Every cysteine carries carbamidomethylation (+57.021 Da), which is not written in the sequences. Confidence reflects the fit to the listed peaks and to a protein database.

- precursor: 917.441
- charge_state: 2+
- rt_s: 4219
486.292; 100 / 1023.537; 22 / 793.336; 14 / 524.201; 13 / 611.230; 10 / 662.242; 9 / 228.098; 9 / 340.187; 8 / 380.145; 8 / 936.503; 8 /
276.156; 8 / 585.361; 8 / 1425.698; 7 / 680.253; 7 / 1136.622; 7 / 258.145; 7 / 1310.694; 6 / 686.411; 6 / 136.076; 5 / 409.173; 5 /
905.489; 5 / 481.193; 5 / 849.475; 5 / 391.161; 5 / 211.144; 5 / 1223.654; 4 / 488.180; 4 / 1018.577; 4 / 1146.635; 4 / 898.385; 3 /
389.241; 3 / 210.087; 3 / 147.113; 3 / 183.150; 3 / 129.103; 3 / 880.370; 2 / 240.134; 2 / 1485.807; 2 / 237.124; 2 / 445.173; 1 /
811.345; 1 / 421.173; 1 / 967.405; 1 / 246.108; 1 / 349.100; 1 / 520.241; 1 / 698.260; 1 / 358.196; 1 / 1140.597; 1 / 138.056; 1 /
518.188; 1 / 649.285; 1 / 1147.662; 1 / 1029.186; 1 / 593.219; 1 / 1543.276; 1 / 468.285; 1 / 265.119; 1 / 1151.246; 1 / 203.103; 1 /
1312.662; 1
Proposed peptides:
1. [Carbamyl]-TTYDSSLSSYTVPLEK: near certain
Formula: C80H124N18O31
Theoretical neutral mass: 1832.8680 Da
Intensity explained: 84%
Bond coverage: 14 of 15
Species: Homo sapiens
Neutral mass: 1832.867 Da
Residues the ladder does not order: T1-T2
Peak assignments: 147.113 -> y(1); 276.156 -> y(2); 389.241 -> y(3); 486.292 -> y(4); 585.361 -> y(5); 686.411 -> y(6); 849.475 -> y(7); 936.503 -> y(8); 1023.537 -> y(9); 1136.622 -> y(10); 1223.654 -> y(11); 1310.694 -> y(12); 1425.698 -> y(13); 246.108 -> b(2); 409.173 -> b(3); 524.201 -> b(4); 611.230 -> b(5); 698.260 -> b(6); 811.345 -> b(7); 898.385 -> b(8); 129.103 -> y(1)-18; 258.145 -> y(2)-18; 468.285 -> y(4)-18; 228.098 -> b(2)-18; 391.161 -> b(3)-18; 593.219 -> b(5)-18; 680.253 -> b(6)-18; 793.336 -> b(7)-18; 880.370 -> b(8)-18; 967.405 -> b(9)-18; 183.150 -> internal PL-28; 211.144 -> internal PL; 237.124 -> internal TY-28; 265.119 -> internal TY; 340.187 -> internal PLE; 380.145 -> internal TYD; 136.076 -> Y immonium

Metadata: Taxonomy: Homo sapiens. Recorded for this sample: strain: U2OS; treatment: untreated; time: 0 h; extract: His10-SUMO-2 conjugate purification (denaturing). Protease for the digest: trypsin. Fragmentation technique: HCD.